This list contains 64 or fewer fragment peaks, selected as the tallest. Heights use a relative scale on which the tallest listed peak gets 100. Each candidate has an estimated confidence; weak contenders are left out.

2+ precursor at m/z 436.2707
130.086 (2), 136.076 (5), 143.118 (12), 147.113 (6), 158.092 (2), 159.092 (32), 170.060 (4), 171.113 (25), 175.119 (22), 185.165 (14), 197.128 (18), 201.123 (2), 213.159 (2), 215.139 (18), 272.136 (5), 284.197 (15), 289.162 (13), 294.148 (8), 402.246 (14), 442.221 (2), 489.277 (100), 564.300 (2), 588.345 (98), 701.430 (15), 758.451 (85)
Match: GLIVSLNR
Confidence: favoured
Runners-up: IGIVSLGGR - outside chance
The fragments do not clearly separate these candidates.
Assignments, taking the likeliest candidate: {"143.118": "a2", "158.092": "y1-NH3", "171.113": "b2", "175.119": "y1", "185.165": "internal IV-CO", "201.123": "internal SL", "213.159": "internal IV", "272.136": "y2-NH3", "284.197": "b3", "289.162": "y2", "402.246": "y3", "489.277": "y4", "588.345": "y5", "701.430": "y6"}

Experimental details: The peptides come from proteins digested with trypsin. The data come from Q Exactive.